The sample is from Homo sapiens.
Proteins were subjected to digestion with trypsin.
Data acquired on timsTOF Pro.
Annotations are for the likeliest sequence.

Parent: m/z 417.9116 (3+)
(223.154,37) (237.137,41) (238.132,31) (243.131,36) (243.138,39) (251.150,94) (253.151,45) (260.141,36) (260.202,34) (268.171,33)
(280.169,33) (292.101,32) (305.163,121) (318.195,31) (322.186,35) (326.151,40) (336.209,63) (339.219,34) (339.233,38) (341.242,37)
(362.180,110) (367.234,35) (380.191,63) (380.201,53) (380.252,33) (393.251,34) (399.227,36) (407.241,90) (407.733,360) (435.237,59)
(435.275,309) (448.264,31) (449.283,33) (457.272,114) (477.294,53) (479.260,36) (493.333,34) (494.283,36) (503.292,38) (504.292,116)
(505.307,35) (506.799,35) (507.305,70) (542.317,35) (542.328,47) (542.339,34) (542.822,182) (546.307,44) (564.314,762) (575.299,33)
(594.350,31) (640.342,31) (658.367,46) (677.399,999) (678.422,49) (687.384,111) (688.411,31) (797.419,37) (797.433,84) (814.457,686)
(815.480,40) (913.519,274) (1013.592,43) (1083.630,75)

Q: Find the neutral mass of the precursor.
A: Neutral mass: 1250.713 Da; formula: (m/z − 1.00728) × 3.

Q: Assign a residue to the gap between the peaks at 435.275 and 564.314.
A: Observed 129.039, residue mass 129.043, matched to glutamate (E).

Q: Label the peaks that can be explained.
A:
ion	m/z
y5	677.399
y4	564.314
y6	814.457
y6++	407.733
y3	435.275
y7	913.519
y2-NH3	305.163
int(PAVVH)	504.292
y7++	457.272
int(HIE-H2O)	362.180
int(HI)	251.150
int(AVVH)	407.241
y6-NH3	797.433
y9	1083.630
int(HIE)	380.191
y4-H2O	546.307
int(HI-CO)	223.154
int(VHIE)	479.260
int(PAVV)	367.234
y9++	542.317
y2	322.186
y8++	506.799
y7-H2O++	448.264
b7	688.411

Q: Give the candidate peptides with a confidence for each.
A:
#1 APAVVHIELFR, 99%

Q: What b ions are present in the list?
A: b7.